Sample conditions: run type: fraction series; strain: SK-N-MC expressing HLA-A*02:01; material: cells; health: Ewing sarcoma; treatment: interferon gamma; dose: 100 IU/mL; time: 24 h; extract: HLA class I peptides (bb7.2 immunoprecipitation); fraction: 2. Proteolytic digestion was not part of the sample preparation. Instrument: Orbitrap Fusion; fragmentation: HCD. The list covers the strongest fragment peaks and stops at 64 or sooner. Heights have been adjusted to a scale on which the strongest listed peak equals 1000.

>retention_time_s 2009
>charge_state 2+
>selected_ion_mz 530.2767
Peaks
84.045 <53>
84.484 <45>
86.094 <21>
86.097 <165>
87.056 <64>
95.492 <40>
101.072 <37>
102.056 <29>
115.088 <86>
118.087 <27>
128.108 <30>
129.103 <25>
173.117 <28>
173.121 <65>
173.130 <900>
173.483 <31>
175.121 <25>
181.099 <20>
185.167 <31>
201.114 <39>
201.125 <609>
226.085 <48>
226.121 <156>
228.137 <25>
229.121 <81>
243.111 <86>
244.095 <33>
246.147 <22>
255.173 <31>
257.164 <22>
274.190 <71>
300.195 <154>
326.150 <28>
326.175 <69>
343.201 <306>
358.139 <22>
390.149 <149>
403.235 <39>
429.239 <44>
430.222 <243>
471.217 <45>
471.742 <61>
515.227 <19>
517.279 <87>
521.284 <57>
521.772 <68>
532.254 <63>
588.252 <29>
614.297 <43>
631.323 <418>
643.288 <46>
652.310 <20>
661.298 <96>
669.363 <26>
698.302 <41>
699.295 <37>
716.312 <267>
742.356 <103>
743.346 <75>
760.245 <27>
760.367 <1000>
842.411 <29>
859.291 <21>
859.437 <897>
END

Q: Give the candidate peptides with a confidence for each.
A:
* SLVENNERV (99%)

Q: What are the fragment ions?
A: y1 at 118.09 | y2 at 274.19 | y3 at 403.24 | y4 at 517.28 | y5 at 631.32 | y6 at 760.37 | y7 at 859.44 | y7²⁺ at 430.22 | b2 at 201.13 | b3 at 300.20 | b4 at 429.24 | b8²⁺ at 471.74 | y2-NH3 at 257.16 | y5-NH3 at 614.30 | y6-H2O at 742.36 | y6-NH3 at 743.35 | y7-NH3 at 842.41 | a2 at 173.13 | parent-NH3²⁺ at 521.77 | internal EN-H2O at 226.09 | internal VE at 229.12 | internal EN at 244.10 | internal ENN at 358.14 | immonium E-H2O at 84.05 | immonium L/I at 86.10 | immonium N at 87.06 | immonium E at 102.06
Likely co-fragmented peptide: NQM(+15.99)PTQPQV (2+, m/z 529.75): b2 at 243.11 | y2 at 246.15 | y3 at 343.20 | b3 at 390.15 | b5 at 588.25 | y6 at 669.36 | b6 at 716.31